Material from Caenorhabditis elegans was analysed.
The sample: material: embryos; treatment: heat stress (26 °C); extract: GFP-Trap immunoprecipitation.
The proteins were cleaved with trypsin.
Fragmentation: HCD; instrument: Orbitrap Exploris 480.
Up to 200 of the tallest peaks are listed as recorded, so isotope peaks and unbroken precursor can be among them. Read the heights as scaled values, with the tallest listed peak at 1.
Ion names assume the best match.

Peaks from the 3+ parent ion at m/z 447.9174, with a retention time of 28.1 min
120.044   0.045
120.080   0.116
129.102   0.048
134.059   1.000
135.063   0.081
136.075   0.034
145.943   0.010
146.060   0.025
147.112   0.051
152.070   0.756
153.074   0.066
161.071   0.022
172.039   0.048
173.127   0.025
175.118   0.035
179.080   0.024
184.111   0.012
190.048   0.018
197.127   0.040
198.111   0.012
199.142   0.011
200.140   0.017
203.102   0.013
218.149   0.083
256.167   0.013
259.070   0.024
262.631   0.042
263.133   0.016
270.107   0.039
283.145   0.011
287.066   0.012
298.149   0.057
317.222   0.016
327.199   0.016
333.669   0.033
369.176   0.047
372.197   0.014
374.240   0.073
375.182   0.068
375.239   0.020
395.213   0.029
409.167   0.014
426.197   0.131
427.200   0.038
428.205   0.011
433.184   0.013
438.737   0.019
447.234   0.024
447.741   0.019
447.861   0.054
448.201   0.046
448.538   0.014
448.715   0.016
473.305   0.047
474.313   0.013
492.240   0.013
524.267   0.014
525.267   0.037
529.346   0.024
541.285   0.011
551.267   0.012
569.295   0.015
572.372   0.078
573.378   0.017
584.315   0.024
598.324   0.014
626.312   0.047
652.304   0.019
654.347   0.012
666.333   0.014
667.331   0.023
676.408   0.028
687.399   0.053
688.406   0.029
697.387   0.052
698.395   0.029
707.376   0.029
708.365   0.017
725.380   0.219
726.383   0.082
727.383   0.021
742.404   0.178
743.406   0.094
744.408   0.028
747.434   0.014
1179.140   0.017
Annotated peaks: imm. F 120.08 | y1 175.12 | b3^2+ 198.11 | b4^2+ 262.63 | b4^2+ iso1 263.13 | b5^2+ 298.15 | b6^2+ 333.67 | b3 395.21 | y4 529.35 | b10^2+ 584.32 | b6 666.33 | y5 676.41 | y6 747.43
Candidates, best first:
  RTHEAAFQLLR (confidence 0.90)
PTMs: none | Monoisotopic mass: 1340.7313 Da | Error: -0.7 ppm | Matched intensity: 9% | Bonds covered: 6 of 10 | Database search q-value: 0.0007 | Species: Caenorhabditis elegans | Stretches of unproven order: R1-H3, Q8-L10